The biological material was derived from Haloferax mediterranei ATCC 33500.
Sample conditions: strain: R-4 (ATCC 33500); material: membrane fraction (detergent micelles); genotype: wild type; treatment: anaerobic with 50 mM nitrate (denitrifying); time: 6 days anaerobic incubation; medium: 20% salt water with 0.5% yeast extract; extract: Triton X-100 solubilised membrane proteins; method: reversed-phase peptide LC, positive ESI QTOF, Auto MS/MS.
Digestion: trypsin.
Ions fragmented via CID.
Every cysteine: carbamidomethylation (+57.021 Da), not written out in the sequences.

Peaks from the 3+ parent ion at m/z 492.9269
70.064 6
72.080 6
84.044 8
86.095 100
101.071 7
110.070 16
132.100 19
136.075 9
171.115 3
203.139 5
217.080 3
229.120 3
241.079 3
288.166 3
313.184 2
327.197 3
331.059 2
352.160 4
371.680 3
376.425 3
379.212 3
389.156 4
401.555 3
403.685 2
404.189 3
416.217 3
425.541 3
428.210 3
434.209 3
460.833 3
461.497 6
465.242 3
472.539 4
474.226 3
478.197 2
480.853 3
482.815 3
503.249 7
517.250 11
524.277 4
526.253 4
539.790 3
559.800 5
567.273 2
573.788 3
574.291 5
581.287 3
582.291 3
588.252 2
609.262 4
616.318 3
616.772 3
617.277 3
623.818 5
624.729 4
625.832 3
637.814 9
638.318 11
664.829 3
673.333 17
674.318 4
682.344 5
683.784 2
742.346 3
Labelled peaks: y1 +I = 132.100; y2 +A = 203.139; y12(2+) = 682.344; b2 +ID = 229.120; b4 +VH = 465.242; b6 +YN = 742.346; b6(2+) = 371.680; b9(2+) +PGH = 517.250; b10(2+) +I = 573.788; b11(2+) +Q = 637.814; b12(2+) +A = 673.333; y11-NH3(2+) = 616.318; b12-NH3(2+) = 664.829; internal DVH = 352.160; imm P = 70.064; imm V = 72.080; imm Q-NH3 = 84.044; imm L/I = 86.095; imm Q = 101.071; imm H = 110.070; imm Y = 136.075; b11(2+)+i = 638.318
Assignment: IDVHYNPGHIQAI
Reliability: high, 99%
Mods: none | Formula: C67H101N19O19 | Mass error: +4.6 ppm | Explained intensity: 65% | Bonds covered: 8 of 12 | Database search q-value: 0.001 | Protein match: Nitrous-oxide reductase (nosZ, I3R9L6) | Taxon: Haloferax mediterranei | Precursor neutral mass: 1475.759 Da | Cleavage: one end was not made by the enzyme | Order not fixed by the main ion series: V3-H4, Y5-N6, P7-H9